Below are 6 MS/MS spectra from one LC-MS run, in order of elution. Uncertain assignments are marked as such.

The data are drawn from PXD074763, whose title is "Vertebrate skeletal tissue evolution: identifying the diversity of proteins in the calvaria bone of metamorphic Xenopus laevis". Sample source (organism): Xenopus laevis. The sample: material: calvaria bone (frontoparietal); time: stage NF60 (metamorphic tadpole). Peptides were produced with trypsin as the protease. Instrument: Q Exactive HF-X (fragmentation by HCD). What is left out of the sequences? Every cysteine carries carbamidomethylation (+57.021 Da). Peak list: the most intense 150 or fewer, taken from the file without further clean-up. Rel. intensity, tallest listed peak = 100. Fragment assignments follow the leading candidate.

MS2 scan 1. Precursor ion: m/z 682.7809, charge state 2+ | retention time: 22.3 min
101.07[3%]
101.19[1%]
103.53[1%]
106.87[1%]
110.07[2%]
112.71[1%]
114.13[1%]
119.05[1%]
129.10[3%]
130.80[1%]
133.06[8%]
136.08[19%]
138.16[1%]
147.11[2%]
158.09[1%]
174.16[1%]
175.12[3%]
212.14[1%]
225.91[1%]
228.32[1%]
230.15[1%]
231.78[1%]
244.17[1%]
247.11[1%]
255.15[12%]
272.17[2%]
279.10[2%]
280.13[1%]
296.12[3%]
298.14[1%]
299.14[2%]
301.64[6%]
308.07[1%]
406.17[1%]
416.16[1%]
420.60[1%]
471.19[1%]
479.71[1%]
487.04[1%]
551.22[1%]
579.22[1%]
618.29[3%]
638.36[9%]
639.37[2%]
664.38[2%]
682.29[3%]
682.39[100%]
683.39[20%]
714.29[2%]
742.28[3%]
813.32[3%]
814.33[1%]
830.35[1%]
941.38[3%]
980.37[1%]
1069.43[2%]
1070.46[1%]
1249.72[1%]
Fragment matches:
* 133.06 = y1
* 296.12 = y2
* 579.22 = b4
* 742.28 = b5
* 813.32 = b6
* 941.38 = b7
* 471.19 = b7(2+)
* 1069.43 = b8
* 279.10 = y2-NH3
* 406.17 = y3-H2O
* 299.14 = a2
* 551.22 = a4
* 714.29 = a5
* 416.16 = int(YDH)
* 101.07 = immonium Q
* 110.07 = immonium H
* 136.08 = immonium Y
Match: YYDHYAQQYN
Confidence: 0.99
Other contenders: none
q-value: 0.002
Measured neutral mass: 1363.547 Da

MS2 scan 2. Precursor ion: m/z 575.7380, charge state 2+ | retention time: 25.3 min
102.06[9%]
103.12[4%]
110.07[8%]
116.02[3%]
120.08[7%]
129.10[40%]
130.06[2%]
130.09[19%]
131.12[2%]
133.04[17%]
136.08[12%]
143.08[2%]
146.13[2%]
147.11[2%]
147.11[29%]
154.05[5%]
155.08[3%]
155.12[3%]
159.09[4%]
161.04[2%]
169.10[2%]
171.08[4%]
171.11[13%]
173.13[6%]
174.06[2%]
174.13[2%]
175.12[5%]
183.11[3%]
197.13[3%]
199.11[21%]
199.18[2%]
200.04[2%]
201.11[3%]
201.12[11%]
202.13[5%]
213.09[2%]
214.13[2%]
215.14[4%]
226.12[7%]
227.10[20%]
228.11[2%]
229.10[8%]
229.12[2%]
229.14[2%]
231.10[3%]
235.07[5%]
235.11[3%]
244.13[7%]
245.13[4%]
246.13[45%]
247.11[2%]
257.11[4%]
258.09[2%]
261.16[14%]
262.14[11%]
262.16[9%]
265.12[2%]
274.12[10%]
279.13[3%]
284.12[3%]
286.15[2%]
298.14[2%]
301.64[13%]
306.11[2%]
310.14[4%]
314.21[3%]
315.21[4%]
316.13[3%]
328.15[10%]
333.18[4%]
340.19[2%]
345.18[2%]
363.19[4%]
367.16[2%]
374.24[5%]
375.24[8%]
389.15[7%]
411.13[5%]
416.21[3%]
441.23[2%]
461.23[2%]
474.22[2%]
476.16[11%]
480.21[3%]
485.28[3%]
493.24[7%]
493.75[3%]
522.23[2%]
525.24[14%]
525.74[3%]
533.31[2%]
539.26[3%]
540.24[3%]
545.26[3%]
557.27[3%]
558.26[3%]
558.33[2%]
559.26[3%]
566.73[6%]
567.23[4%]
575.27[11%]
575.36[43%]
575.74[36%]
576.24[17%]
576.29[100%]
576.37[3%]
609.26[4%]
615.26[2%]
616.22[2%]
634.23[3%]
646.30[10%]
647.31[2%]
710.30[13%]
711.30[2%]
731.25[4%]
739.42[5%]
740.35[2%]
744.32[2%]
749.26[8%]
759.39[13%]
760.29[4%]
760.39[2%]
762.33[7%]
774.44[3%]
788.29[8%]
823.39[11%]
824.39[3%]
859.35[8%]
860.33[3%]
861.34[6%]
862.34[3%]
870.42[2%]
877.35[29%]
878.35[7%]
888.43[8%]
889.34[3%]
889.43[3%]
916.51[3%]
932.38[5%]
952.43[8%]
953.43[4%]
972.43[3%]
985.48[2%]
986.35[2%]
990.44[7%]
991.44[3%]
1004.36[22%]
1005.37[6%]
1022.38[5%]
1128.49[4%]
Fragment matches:
* 147.11 = y1
* 262.14 = y2
* 363.19 = y3
* 615.26 = y5
* 762.33 = y6
* 877.35 = y7
* 990.44 = y8
* 274.12 = b2
* 389.15 = b3
* 788.29 = b6
* 889.34 = b7
* 1004.36 = b8
* 129.10 = y1-H2O
* 130.09 = y1-NH3
* 244.13 = y2-H2O
* 345.18 = y3-H2O
* 744.32 = y6-H2O
* 859.35 = y7-H2O
* 860.33 = y7-NH3
* 972.43 = y8-H2O
* 986.35 = b8-H2O
* 133.04 = a1
* 246.13 = a2
* 760.29 = a6
* 861.34 = a7
* 566.73 = precursor-H2O(2+)
* 575.74 = precursor(2+)
* 120.08 = immonium F
* 567.23 = precursor-H2O(2+) 13C
* 576.24 = precursor(2+) 13C
* 862.34 = a7 13C
* 878.35 = y7 13C
* 991.44 = y8 13C
* 1005.37 = b8 13C
Match: CLDFTETDK + a sodium ion in place of a proton (+21.982 Da) (site open)
Confidence: 0.90
Other contenders: none
Measured neutral mass: 1149.461 Da

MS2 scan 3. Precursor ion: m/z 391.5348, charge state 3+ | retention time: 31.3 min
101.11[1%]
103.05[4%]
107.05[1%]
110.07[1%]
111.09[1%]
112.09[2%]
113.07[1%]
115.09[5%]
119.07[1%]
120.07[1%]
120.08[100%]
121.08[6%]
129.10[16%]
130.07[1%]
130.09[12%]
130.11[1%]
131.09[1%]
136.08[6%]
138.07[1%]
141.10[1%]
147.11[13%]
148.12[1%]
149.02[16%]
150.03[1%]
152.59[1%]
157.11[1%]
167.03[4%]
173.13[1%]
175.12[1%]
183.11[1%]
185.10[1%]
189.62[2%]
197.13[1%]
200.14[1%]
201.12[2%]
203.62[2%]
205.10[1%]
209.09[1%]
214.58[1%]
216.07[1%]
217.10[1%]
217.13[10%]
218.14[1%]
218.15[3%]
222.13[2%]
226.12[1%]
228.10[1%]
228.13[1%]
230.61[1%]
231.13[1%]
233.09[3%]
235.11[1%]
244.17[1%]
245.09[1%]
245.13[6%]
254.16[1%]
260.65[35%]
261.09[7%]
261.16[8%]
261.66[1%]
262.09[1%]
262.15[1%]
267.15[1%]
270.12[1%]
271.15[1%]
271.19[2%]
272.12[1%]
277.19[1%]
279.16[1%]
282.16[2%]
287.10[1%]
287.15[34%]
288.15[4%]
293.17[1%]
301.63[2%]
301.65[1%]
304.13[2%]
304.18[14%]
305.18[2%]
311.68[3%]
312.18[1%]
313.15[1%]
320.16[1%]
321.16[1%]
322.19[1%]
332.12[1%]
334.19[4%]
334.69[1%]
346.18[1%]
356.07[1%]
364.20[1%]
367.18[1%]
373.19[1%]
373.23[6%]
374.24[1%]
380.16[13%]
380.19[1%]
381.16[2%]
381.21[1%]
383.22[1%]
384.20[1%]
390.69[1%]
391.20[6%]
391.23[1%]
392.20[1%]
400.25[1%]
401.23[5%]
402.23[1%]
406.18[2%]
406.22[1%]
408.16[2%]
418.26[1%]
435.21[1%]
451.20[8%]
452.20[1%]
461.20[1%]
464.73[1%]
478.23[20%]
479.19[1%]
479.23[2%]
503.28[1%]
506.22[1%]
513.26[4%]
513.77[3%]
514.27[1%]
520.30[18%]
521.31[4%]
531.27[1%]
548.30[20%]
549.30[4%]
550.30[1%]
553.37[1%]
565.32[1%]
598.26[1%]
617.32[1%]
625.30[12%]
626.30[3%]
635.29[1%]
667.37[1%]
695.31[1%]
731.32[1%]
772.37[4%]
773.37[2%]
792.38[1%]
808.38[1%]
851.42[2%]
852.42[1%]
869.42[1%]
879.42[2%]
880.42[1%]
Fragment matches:
* 147.11 = y1
* 218.15 = y2
* 381.21 = y3
* 478.23 = y4
* 625.30 = y5
* 313.15 = y5(2+)
* 772.37 = y6
* 869.42 = y7
* 435.21 = y7(2+)
* 513.26 = y8(2+)
* 304.18 = b2
* 152.59 = b2(2+)
* 401.23 = b3
* 548.30 = b4
* 792.38 = b6
* 129.10 = y1-H2O
* 130.09 = y1-NH3
* 200.14 = y2-H2O
* 201.12 = y2-NH3
* 461.20 = y4-NH3
* 287.15 = b2-NH3
* 383.22 = b3-H2O
* 384.20 = b3-NH3
* 531.27 = b4-NH3
* 373.23 = a3
* 520.30 = a4
* 217.10 = int(FN(-17.03)-CO)
* 217.13 = int(PF-CO)
* 233.09 = int(N(-17.03)Y-CO)
* 235.11 = int(YA)
* 245.09 = int(FN(-17.03))
* 245.13 = int(PF)
* 254.16 = int(RP)
* 261.09 = int(N(-17.03)Y)
* 332.12 = int(N(-17.03)YA)
* 392.20 = int(PFF)
* 408.16 = int(FN(-17.03)Y)
* 479.19 = int(FN(-17.03)YA)
* 101.11 = immonium K
* 112.09 = immonium R-NH3
* 120.08 = immonium F
* 136.08 = immonium Y
* 121.08 = immonium F 13C
* 130.11 = y1-H2O 13C
* 131.09 = y1-NH3 13C
* 148.12 = y1 13C
* 218.14 = int(PF-CO) 13C
* 262.09 = int(N(-17.03)Y) 13C
* 288.15 = b2-NH3 13C
* 305.18 = b2 13C
* 374.24 = a3 13C
* 402.23 = b3 13C
* 479.23 = y4 13C
* 513.77 = y8(2+) 13C
* 514.27 = y8(2+) 13C2
* 521.31 = a4 13C
* 549.30 = b4 13C
* 550.30 = b4 13C2
* 626.30 = y5 13C
* 773.37 = y6 13C
Match: FRPFFN(-17.03)YAK
Confidence: 0.75
Other contenders: none
Measured neutral mass: 1171.583 Da

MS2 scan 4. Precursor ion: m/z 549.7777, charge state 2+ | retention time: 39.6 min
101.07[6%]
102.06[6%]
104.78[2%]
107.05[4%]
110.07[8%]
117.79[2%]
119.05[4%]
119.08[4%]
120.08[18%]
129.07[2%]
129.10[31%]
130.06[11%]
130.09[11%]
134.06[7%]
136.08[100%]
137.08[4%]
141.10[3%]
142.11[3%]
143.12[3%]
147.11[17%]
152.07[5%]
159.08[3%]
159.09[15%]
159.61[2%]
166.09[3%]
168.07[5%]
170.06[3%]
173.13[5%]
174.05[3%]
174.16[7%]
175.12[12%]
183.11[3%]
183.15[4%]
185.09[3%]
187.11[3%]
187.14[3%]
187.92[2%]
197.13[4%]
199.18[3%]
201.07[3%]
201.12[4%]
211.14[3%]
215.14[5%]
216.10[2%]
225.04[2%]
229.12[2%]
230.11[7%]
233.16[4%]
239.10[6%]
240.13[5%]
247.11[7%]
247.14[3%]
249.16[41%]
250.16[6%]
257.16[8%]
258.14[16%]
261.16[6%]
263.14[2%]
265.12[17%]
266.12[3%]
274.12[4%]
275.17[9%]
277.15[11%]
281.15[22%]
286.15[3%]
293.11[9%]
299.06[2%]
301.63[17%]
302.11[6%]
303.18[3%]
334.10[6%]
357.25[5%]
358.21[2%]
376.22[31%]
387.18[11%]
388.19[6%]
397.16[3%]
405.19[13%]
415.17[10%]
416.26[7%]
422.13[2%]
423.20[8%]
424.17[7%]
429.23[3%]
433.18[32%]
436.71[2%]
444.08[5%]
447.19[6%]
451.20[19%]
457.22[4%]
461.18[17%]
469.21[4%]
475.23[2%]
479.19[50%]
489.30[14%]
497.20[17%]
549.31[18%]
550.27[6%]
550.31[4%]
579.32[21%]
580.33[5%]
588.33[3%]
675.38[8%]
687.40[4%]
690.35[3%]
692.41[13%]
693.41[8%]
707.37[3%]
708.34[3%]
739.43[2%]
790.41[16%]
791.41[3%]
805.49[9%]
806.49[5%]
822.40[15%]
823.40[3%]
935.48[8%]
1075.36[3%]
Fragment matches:
* 147.11 = y1
* 275.17 = y2
* 376.22 = y3
* 489.30 = y4
* 707.37 = y5
* 822.40 = y6
* 935.48 = y7
* 277.15 = b2
* 129.10 = y1-H2O
* 130.09 = y1-NH3
* 257.16 = y2-H2O
* 258.14 = y2-NH3
* 358.21 = y3-H2O
* 690.35 = y5-NH3
* 249.16 = a2
* 447.19 = int(LDW(+31.99))
* 101.07 = immonium Q
* 136.08 = immonium Y
* 159.09 = immonium W
* 137.08 = immonium Y 13C
* 250.16 = a2 13C
* 823.40 = y6 13C
Match: YLDW(+31.99)ITQK
Confidence: 0.70
Other contenders: none
Measured neutral mass: 1097.541 Da

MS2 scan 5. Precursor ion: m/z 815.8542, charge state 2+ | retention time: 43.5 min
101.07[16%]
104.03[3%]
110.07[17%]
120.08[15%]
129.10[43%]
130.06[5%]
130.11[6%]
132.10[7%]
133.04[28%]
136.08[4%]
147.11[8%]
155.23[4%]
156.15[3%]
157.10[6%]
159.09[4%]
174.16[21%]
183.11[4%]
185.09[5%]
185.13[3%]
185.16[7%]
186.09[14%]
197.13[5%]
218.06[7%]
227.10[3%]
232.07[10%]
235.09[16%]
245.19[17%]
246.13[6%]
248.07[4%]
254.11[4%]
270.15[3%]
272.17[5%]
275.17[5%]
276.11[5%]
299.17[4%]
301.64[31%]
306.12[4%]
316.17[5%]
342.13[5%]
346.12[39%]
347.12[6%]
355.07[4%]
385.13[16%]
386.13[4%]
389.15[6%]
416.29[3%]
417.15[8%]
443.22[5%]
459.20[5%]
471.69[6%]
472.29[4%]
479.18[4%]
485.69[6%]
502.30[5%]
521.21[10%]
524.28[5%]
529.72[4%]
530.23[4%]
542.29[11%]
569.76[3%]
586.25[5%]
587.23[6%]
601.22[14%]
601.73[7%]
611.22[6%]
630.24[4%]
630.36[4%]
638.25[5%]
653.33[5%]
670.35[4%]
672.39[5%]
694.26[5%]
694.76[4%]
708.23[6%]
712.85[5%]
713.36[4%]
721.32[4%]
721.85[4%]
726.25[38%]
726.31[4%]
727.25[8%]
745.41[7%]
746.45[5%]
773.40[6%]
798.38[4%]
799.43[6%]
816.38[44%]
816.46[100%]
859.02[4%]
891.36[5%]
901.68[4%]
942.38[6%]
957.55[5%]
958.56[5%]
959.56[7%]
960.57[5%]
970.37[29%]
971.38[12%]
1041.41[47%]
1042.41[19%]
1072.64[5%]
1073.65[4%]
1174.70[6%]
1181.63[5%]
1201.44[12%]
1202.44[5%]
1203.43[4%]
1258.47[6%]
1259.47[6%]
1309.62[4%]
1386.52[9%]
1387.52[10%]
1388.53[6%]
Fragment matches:
* 132.10 = y1
* 245.19 = y2
* 248.07 = b2
* 385.13 = b3
* 611.22 = b5
* 726.25 = b6
* 970.37 = b8
* 485.69 = b8(2+)
* 1041.41 = b9
* 521.21 = b9(2+)
* 1201.44 = b10
* 601.22 = b10(2+)
* 1258.47 = b11
* 1386.52 = b12
* 708.23 = b6-H2O
* 942.38 = a8
* 299.17 = int(GQI)
* 316.17 = int(PFA)
* 342.13 = int(PED)
* 346.12 = int(CGQ)
* 417.15 = int(ACGQ)
* 459.20 = int(CGQI)
* 586.25 = int(PEDPF)
* 101.07 = immonium Q
* 110.07 = immonium H
* 120.08 = immonium F
* 133.04 = immonium C(cam)
* 347.12 = int(CGQ) 13C
* 386.13 = b3 13C
* 601.73 = b10(2+) 13C
* 727.25 = b6 13C
* 971.38 = b8 13C
* 1042.41 = b9 13C
* 1202.44 = b10 13C
* 1203.43 = b10 13C2
* 1259.47 = b11 13C
* 1387.52 = b12 13C
* 1388.53 = b12 13C2
Match: SCHPEDPFACGQIL
Confidence: 0.99
Other contenders: none
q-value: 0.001
Measured neutral mass: 1629.694 Da

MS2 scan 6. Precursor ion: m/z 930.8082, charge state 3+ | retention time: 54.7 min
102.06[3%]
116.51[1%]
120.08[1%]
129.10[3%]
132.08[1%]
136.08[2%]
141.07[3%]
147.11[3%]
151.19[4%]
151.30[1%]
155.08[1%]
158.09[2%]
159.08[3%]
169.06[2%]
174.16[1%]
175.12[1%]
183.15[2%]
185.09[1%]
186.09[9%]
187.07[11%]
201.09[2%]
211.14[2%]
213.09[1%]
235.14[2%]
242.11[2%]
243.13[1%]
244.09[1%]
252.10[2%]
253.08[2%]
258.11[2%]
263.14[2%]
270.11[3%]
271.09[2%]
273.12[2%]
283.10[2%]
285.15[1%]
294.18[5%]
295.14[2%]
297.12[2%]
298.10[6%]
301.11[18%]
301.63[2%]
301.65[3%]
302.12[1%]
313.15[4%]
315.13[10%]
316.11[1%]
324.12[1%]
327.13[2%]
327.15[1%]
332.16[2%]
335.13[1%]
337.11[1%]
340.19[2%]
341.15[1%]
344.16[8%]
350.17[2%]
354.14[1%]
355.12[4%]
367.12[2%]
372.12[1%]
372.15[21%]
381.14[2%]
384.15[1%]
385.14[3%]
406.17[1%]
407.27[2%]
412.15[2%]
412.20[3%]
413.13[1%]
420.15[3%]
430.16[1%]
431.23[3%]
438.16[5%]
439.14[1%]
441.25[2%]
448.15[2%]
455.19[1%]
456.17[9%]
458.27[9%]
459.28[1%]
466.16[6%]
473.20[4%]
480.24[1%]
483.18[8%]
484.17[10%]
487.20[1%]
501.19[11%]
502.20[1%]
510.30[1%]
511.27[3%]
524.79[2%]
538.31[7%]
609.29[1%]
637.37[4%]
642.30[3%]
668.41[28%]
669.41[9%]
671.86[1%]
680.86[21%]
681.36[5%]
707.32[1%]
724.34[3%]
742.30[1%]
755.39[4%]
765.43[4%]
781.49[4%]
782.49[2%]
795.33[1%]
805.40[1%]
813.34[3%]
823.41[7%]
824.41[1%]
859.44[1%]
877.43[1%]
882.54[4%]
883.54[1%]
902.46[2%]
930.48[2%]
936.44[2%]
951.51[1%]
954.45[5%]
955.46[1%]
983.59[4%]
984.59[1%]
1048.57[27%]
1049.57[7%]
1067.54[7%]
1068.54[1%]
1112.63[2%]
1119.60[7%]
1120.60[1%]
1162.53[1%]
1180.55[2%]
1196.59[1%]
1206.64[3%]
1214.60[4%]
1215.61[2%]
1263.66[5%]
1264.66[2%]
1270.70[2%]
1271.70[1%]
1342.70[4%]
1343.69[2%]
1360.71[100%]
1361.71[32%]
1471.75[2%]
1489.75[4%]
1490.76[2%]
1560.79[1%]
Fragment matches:
* 175.12 = y1
* 458.27 = y4
* 668.41 = y6
* 781.49 = y7
* 882.54 = y8
* 983.59 = y9
* 1112.63 = y10
* 1270.70 = y12
* 263.14 = b2
* 350.17 = b3
* 877.43 = b8
* 1180.55 = b11
* 158.09 = y1-NH3
* 441.25 = y4-NH3
* 332.16 = b3-H2O
* 431.23 = b4-H2O
* 1162.53 = b11-H2O
* 235.14 = a2
* 930.48 = precursor(3+)
* 102.06 = immonium E
* 136.08 = immonium Y
* 459.28 = y4 13C
* 669.41 = y6 13C
* 782.49 = y7 13C
* 883.54 = y8 13C
* 984.59 = y9 13C
* 1271.70 = y12 13C
Match: VYSVLEGESSEPLEGTETTLPIPSVR picked at isotope +1
Confidence: 0.90
Other contenders: none
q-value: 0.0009
Measured neutral mass: 2789.403 Da (M+1 peak)